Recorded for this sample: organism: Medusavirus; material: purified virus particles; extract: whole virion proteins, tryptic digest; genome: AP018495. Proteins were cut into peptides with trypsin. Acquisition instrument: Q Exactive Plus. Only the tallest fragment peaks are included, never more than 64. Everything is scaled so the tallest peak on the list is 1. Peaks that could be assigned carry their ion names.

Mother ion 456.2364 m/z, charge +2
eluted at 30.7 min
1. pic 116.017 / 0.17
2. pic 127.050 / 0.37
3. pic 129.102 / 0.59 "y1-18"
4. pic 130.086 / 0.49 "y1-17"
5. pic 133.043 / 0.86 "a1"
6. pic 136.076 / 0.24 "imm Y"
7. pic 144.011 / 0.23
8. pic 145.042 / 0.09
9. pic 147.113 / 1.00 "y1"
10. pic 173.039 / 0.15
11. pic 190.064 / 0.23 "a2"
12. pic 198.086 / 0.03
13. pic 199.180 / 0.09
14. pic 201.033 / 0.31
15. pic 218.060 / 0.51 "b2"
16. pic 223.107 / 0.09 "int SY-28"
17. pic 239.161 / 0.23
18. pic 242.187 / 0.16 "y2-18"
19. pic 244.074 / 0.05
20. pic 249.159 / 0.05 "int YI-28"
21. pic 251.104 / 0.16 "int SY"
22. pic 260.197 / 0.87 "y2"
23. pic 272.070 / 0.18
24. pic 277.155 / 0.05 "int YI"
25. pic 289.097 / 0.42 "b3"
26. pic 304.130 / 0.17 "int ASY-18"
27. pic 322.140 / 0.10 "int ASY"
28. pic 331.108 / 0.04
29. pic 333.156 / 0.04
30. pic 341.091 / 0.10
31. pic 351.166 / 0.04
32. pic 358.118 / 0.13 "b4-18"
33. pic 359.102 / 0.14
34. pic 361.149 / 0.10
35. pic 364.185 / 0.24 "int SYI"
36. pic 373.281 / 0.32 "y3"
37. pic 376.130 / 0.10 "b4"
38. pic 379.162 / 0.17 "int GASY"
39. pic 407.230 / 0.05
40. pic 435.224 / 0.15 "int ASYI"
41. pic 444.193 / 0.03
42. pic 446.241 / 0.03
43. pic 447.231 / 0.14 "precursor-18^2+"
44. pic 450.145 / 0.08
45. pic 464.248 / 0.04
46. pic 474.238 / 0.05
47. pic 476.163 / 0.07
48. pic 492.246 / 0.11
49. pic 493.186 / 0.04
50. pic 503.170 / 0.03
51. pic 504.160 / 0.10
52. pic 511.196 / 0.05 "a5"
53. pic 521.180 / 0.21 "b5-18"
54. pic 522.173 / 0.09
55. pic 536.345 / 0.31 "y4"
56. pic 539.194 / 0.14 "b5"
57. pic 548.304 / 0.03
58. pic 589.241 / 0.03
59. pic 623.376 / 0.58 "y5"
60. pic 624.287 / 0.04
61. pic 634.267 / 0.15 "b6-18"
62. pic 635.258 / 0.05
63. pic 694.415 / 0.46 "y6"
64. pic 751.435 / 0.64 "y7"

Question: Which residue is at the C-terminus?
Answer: Residue: lysine (K).

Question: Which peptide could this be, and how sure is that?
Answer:
1. C[Carbamidomethyl]GASYILK, 99%

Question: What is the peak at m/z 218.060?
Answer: m/z 218.060 is identified as b2, representing the first 2 residues (CG), charge 1+.

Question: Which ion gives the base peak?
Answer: That peak, m/z 147.113, is y1: the last residue (K), charge 1+.

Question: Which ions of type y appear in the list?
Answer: y1, y2, y3, y4, y5, y6 and y7.

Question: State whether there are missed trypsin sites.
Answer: Missed cleavages: none.